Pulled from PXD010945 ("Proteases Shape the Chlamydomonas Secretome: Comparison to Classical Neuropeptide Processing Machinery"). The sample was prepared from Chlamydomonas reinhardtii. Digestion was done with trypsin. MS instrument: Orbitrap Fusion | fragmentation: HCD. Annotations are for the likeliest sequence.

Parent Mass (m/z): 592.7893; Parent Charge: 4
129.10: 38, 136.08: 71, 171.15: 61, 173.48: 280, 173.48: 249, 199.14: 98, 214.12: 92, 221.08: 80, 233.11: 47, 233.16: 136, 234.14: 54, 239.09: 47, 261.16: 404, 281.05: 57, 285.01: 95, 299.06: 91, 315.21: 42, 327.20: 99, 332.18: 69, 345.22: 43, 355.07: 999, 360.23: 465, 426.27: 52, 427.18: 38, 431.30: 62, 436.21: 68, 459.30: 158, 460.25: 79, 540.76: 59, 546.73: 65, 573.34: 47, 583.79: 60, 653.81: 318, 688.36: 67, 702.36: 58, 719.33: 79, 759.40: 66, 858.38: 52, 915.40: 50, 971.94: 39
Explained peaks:
mz,ion
234.14,y(2) +SK
540.76,y(10)^2
653.81,y(12)^2 +PE
436.21,y(12)^3
719.33,y(13)^2 +M
858.38,y(15)^2 +YD
915.40,y(16)^2 +N
971.94,y(17)^2 +I
214.12,b(2) +VN
327.20,b(3) +I
426.27,b(4) +V
129.10,y(1)-18
136.08,imm. Y
Plausible peptides: {"VNIVINYDMPESDDKSKGESK": "90%"}
Mods: none; Calculated monoisotopic mass: 2367.1264 Da; Mass error: +0.7 ppm; Intensity explained: 21%; Bonds covered: 9 of 20; Protein match: RNA helicase (CHLRE_17g719000v5, A8JIJ1); Taxon: Chlamydomonas reinhardtii; Residues whose order the peaks leave open: V1-N2, Y7-D8, P10-E11, S12-E19, S20-K21